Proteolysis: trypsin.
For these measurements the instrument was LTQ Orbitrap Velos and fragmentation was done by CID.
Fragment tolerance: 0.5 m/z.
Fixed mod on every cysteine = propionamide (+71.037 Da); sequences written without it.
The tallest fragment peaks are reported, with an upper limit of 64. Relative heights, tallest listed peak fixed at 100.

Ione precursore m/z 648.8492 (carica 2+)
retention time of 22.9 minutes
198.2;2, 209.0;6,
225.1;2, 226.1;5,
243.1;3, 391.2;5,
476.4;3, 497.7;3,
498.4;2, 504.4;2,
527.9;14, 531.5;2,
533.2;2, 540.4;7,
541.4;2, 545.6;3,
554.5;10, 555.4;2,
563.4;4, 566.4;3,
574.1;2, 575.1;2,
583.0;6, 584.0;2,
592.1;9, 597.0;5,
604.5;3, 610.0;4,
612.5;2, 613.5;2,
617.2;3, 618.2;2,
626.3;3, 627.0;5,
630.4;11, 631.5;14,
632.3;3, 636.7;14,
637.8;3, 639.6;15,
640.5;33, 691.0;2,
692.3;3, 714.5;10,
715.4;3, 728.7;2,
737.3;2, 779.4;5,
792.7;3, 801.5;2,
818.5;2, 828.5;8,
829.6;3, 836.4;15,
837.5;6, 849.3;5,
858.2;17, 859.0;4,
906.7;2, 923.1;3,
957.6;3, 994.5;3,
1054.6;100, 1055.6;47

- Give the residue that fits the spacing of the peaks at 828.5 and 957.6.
  The interval measures 129.1 and matches glutamate (E), residue mass 129.0.

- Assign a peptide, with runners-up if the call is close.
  {"NKPENPLISER": "firm"}

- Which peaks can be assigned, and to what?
  b2-18 225.1 | b2-17 226.1 | b2 243.1 | y3 391.2 | y4 504.4 | y9(2+) 527.9 | y10(2+) 592.1 | p-18(2+) 639.6 | y6 714.5 | y6 isotope 715.4 | y7 828.5 | y7 isotope 829.6 | b8 906.7 | y8 957.6 | y9 1054.6 | y9 isotope 1055.6

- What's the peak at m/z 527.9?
  Peak m/z 527.9 -> y9(2+): the last 9 residues (PENPLISER), charge 2+.